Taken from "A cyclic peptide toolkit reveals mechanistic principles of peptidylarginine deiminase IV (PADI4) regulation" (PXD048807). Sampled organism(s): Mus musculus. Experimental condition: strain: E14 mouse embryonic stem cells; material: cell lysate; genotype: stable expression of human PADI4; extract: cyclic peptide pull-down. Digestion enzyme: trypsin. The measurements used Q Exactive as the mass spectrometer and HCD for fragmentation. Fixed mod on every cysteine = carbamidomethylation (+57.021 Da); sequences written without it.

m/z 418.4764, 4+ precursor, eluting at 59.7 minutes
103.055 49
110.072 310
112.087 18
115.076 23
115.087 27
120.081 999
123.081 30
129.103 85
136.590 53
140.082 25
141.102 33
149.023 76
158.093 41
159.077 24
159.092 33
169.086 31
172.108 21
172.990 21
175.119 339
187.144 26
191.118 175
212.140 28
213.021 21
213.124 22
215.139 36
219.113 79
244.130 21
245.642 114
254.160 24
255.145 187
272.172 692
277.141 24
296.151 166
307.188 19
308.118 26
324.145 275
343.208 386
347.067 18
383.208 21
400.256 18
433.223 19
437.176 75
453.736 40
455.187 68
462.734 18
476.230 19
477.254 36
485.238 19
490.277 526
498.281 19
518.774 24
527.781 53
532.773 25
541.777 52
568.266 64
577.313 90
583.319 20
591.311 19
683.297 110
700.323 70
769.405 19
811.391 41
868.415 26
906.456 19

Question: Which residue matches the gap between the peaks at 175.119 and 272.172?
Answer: The gap equals 97.053 and corresponds to proline (P), which has a residue mass of 97.053.

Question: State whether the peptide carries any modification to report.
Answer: No, none.

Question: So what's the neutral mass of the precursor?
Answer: Neutral mass = 4 × (m/z − 1.00728) = 1669.876 Da.

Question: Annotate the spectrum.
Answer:
Imm-F: 120.081
y2: 272.172
y4: 490.277
y3: 343.208
y1: 175.119
Imm-H: 110.072
b2: 324.145
y2-NH3: 255.145
internal FA-CO: 191.118
a2: 296.151
y4++: 245.642
b5: 683.297
internal FA: 219.113
b3-H2O: 437.176
b3: 455.187
b4: 568.266
y2++: 136.590
b9++: 541.777
b6: 811.391
y1-NH3: 158.093
b7-H2O++: 453.736
internal LT: 215.139
Imm-W: 159.092
internal LT-CO: 187.144
b9-H2O++: 532.773
y2-H2O: 254.160
internal TG: 159.077
y3++: 172.108
internal DK: 244.130
b10++: 591.311
Imm-R-NH3: 112.087
internal KLTG: 400.256

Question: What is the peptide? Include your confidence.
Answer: HWMLDKLTGVFAPR
Match probability: 99%

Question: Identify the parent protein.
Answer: Small ribosomal subunit protein eS4 (Rps4x, P62702), residues 17 to 30 (not unique: other genes encoding it, 1).

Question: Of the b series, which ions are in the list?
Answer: b2, b3, b4, b5, b6, b9 and b10.